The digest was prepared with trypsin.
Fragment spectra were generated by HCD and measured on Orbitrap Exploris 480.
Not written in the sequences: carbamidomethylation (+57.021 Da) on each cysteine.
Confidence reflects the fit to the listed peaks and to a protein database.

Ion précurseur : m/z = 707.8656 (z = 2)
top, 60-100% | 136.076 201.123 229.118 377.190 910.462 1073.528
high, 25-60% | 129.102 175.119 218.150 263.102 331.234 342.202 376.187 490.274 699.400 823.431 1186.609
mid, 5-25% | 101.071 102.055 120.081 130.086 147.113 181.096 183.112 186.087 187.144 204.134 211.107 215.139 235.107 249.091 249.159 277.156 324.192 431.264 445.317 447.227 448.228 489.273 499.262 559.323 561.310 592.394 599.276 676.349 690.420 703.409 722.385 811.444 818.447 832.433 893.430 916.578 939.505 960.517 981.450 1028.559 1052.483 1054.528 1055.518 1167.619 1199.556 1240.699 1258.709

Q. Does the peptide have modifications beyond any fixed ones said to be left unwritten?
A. No, none.

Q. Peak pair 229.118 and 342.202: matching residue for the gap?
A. A difference of 113.084 is observed; it matches leucine or isoleucine (L/I), residue mass 113.084.

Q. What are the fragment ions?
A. y8 (910.462); b2 (229.118); a2 (201.123); y9 (1073.528); immonium Y (136.076); y10 (1186.609); y7 (823.431); y1-H2O (129.102); b3 (342.202); y1 (147.113); int. LY-CO (249.159); y2 (204.134); y6 (722.385); b3-H2O (324.192); y4 (431.264); b2-H2O (211.107); y5 (559.323); int. LY (277.156); immonium Q (101.071); a1 (102.055); y9-H2O (1055.518); y1-NH3 (130.086); y8-NH3 (893.430)

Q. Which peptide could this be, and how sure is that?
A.
#1 EVLYSTYQNIGK, high
Further peaks fit a co-eluting peptide: RAAAELGYPVIVR [z=2] - y1 (175.119); b5 (499.262); b8 (832.433); b12 (1240.699); y12 (1258.709)